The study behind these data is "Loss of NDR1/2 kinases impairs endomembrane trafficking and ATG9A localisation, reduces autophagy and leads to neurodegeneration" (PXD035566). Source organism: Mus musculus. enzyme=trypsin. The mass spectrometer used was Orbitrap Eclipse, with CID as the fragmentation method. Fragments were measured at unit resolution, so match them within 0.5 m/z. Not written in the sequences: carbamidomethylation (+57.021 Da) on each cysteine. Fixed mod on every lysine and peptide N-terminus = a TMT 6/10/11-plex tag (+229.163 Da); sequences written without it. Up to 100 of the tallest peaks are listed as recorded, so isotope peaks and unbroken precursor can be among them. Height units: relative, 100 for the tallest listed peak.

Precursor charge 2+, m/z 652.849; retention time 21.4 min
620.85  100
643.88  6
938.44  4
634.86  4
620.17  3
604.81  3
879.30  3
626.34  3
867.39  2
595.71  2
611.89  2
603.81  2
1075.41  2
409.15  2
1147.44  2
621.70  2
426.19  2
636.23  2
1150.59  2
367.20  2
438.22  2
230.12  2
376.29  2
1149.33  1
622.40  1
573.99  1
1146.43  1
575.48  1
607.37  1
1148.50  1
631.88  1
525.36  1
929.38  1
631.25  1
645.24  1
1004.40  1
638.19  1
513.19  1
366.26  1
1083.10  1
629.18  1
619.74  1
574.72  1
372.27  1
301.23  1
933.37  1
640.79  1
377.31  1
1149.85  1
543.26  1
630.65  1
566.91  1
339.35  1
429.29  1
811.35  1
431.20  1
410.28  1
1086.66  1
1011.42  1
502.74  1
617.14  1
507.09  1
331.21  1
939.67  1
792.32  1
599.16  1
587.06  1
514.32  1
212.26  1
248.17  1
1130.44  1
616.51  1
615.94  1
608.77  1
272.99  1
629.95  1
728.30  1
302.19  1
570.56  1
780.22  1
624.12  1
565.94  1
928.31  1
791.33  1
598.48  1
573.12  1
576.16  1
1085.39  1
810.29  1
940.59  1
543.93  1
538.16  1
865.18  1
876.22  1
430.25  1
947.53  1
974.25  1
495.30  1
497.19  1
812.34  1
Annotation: 643.88 precursor-H2O++, 938.44 y9, 879.30 b6, 626.34 a4, 867.39 y8, 409.15 y4-NH3, 410.28 y4-NH3 13C
Proposed peptide: HASEPQPGPR - highly likely
Modifications: only the fixed ones | Calculated monoisotopic mass: 1303.6836 Da | Bonds covered: 3 of 9 | Species: Mus musculus